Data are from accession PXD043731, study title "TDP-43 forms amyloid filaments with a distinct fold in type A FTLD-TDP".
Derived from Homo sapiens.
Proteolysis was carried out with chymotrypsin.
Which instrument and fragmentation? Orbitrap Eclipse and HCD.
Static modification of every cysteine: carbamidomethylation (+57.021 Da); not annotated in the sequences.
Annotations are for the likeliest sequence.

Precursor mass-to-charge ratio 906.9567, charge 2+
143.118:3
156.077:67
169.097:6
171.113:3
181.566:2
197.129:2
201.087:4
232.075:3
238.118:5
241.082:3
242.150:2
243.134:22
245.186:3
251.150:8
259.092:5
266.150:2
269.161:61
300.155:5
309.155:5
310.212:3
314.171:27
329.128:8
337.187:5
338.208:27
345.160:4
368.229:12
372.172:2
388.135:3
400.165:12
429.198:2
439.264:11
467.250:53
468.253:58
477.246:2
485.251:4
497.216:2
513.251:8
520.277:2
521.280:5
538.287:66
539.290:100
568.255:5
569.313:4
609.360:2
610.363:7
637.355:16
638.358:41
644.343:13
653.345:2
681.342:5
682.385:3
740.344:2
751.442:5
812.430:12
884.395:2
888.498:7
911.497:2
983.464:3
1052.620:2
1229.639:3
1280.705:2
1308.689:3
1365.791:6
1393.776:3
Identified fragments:
m/z 245.186: y2
m/z 644.343: y6
m/z 812.430: y8
m/z 911.497: y9
m/z 171.113: b2
m/z 300.155: b3
m/z 429.198: b4
m/z 740.344: b7-H2O
m/z 884.395: b9-H2O
m/z 983.464: b10-H2O
m/z 143.118: a2
Candidates:
1) GLEEESLGSVPAPACALL (0.90)
Modifications: only the fixed ones
Source protein: Ubiquitin carboxyl-terminal hydrolase isozyme L1 (UCHL1, P09936)
Protein's organism: Homo sapiens
Precursor neutral mass: 1811.899 Da
Residues the ladder does not order: G1-L2, E5-S9, P11-A12, P13-A16